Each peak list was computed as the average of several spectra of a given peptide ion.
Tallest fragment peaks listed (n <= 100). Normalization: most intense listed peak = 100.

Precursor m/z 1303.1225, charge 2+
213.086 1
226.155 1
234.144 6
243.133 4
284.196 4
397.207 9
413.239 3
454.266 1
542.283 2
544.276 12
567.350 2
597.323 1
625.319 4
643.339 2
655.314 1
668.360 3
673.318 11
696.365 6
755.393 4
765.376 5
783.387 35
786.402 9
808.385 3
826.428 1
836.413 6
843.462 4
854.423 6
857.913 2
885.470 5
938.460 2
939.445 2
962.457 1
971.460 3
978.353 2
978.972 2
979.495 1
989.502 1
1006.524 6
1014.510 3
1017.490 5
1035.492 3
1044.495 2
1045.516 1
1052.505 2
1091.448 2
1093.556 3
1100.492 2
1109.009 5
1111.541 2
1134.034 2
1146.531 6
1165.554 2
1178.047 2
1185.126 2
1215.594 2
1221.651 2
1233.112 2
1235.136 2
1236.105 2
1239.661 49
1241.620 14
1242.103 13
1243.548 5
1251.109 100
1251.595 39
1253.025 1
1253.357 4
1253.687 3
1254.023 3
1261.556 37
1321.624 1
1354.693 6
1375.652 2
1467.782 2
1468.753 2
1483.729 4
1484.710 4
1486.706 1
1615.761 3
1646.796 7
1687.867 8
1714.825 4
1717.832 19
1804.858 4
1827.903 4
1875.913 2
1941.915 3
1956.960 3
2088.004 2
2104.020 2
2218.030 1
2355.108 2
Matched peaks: y2 +SK (234.14), y3 +Y (397.21), y4 +F (544.28), y5 +E (673.32), y6 +I (786.40), y7 +V (885.47), y8 +E (1014.51), y10 +PK (1239.66), y11 +D (1354.69), y12 +E (1483.73), y13 +Y (1646.80), y14 +A (1717.83), y15 +S (1804.86), y16 +A (1875.91), y16²⁺ (938.46), b3 +GLI (284.20), b4 +E (413.24), b5 +E (542.28), y5-H2O (655.31), y10-H2O (1221.65), b20-NH3²⁺ (1178.05), internal-DP (213.09), internal-PK (226.16), internal-IE (243.13), internal-PKEV (454.27), internal-PKEVI (567.35), y12+i (1484.71)
Ranking: {"GLIEEM(+57.02)ASAYEDPKEVIEFYSK": 0.99}
PTMs: carbamidomethylation on M6
Elemental formula: C117H177N25O40S
Theoretical neutral mass: 2604.2305 Da
Explained intensity: 30%
Source protein: Trigger factor (tig, P0A850)
Position in protein: 369-390

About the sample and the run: Organism: Escherichia coli. MS/MS fragmentation: HCD.